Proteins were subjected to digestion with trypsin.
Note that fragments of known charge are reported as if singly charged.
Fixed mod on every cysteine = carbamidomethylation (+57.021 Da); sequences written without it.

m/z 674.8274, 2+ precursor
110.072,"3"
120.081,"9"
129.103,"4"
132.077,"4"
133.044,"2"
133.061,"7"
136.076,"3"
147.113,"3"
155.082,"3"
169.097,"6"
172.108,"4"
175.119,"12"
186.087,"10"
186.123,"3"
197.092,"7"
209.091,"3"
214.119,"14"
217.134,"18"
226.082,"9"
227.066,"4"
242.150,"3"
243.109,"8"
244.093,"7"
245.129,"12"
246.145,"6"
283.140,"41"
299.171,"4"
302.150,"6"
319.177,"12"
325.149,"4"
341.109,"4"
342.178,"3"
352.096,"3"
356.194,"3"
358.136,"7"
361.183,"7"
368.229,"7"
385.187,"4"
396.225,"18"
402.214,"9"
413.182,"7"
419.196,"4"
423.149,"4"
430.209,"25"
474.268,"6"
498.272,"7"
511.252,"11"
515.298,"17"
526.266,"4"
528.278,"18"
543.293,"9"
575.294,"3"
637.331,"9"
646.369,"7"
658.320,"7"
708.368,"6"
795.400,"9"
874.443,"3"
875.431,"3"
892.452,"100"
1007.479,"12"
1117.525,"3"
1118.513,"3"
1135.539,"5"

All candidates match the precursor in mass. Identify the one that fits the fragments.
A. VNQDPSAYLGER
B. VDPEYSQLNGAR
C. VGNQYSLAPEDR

Final answer: A, VNQDPSAYLGER. Matches among the b and y ions: 11 for A, 1 for B and 2 for C.

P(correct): 0.99
Peak assignments:
ion	m/z
y8	892.452
b2	214.119
y9	1007.479
y1	175.119
y5	637.331
y7	795.400
y3	361.183
b2-NH3	197.092
internal NQD	358.136
y4	474.268
y6	708.368
y10	1135.539
b3-NH3	325.149
internal PSAY	419.196
y10-NH3	1118.513
y8-NH3	875.431
b3	342.178
a2	186.123
y10-H2O	1117.525
y8-H2O	874.443
immonium Y	136.076